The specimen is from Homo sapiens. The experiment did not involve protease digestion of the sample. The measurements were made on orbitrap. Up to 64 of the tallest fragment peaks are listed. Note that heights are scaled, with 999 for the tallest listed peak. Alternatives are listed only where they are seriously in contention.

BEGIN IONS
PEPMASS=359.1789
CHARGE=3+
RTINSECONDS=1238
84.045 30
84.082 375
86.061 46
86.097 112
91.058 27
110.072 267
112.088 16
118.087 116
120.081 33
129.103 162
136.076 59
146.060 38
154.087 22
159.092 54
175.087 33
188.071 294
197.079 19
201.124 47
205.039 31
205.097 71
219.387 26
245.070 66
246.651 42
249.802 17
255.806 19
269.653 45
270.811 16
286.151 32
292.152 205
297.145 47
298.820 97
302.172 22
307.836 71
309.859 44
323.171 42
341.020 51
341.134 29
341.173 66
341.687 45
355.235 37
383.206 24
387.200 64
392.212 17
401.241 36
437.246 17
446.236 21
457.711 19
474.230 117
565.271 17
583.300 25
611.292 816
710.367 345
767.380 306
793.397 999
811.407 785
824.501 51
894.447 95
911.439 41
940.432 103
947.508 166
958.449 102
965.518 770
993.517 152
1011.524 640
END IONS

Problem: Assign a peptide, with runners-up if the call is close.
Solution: RETSHVTM[+15.9949]V (very high, 99%)

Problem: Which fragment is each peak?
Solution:
m/z 118.087: y1
m/z 286.151: b2
m/z 387.200: b3
m/z 474.230: b4
m/z 611.292: b5
m/z 710.367: b6
m/z 811.407: b7
m/z 958.449: b8
m/z 201.124: y2-64
m/z 302.172: y3-64
m/z 401.241: y4-64
m/z 297.145: b5-18^2
m/z 793.397: b7-18
m/z 894.447: b8-64
m/z 940.432: b8-18
m/z 446.236: a4
m/z 583.300: a5
m/z 84.045: imm E-18
m/z 110.072: imm H
m/z 112.088: imm R-17